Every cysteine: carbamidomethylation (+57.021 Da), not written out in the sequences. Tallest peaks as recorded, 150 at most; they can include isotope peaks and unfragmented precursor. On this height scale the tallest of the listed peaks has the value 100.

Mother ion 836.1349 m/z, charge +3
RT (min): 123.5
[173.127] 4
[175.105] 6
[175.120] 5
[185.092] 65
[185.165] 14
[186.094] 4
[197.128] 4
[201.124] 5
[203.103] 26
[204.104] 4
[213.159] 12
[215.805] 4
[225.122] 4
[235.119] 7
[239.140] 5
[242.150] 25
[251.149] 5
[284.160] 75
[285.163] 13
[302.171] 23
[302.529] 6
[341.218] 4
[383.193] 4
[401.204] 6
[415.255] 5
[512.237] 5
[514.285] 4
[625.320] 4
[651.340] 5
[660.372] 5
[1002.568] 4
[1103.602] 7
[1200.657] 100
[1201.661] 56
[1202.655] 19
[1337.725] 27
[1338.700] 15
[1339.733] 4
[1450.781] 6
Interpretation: TTVLQLADTLLHPTSGVVSVLGER, very likely, 90%
Modified residues: none
Chemical formula: C110H188N30O36
Mass error: +1.0 ppm
Explained intensity: 89%
Backbone bonds with an ion: 10 of 23
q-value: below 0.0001
Order not fixed by the main ion series: Q5-L10, S15-V18, S19-E23
Fragment matches: 1200.66 = y12, 284.16 = b3-H2O, 185.09 = b2-H2O, 1201.66 = y12 iso1, 1337.73 = y13, 203.10 = b2, 242.15 = int LQ, 302.17 = b3, 1202.66 = y12 iso2, 185.17 = int VL-CO, 285.16 = b3-H2O iso1, 213.16 = int VL, 235.12 = int HP, 1103.60 = y11, 401.20 = int LADT, 1450.78 = y14, 175.11 = a2, 251.15 = int LH, 415.26 = b4, 660.37 = y6, 201.12 = int TV, 175.12 = y1, 341.22 = int VLQ, 1002.57 = y10, 186.09 = b2-H2O iso1, 204.10 = b2 iso1, 173.13 = int TV-CO

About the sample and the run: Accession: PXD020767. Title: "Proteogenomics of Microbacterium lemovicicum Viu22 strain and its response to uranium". The specimen is from Microbacterium sp. LEw-1055. The digesting enzyme was trypsin. Which instrument? Q Exactive HF.